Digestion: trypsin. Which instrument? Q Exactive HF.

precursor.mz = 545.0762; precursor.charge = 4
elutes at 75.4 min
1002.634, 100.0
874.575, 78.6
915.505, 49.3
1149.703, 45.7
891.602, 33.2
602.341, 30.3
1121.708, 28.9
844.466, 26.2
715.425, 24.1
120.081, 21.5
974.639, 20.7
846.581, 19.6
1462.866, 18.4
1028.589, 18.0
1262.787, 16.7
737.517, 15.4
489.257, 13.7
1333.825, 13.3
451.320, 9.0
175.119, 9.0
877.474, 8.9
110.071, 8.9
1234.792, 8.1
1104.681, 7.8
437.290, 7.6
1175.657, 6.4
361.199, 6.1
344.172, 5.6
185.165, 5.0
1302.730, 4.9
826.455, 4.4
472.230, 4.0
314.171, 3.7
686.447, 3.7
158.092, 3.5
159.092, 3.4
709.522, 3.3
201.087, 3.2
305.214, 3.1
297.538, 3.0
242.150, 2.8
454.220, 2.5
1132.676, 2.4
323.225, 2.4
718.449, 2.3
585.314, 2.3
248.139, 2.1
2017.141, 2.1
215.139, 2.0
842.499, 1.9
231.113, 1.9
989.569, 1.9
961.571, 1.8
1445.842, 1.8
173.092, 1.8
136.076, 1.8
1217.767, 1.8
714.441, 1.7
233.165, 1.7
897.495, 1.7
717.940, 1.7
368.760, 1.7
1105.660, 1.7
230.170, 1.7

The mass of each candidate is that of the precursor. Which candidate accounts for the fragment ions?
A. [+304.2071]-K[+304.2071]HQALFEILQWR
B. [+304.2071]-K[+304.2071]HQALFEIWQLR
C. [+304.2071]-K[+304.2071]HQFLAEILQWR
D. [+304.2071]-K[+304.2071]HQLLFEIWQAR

Option C. How many b and y ions match? 12 for A, 10 for B, 16 for C and 5 for D.

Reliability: secure
Assigned peaks: {"1002.634": "b3", "874.575": "b2", "915.505": "y7", "1149.703": "b4", "602.341": "y4", "1121.708": "a4", "844.466": "y6", "715.425": "y5", "120.081": "immonium F", "974.639": "a3", "846.581": "a2", "1462.866": "b7", "1028.589": "y8", "1262.787": "b5", "737.517": "b1", "489.257": "y3", "1333.825": "b6", "175.119": "y1", "110.071": "immonium H", "1234.792": "a5", "1175.657": "y9", "361.199": "y2", "344.172": "y2-NH3", "826.455": "y6-H2O", "472.230": "y3-NH3", "314.171": "int(LAE)", "158.092": "y1-NH3", "159.092": "immonium W", "709.522": "a1", "201.087": "int(AE)", "305.214": "intact tag", "242.150": "int(LQ)", "1132.676": "b4-NH3", "585.314": "y4-NH3", "1445.842": "b7-NH3", "173.092": "int(AE-CO)", "897.495": "y7-H2O"}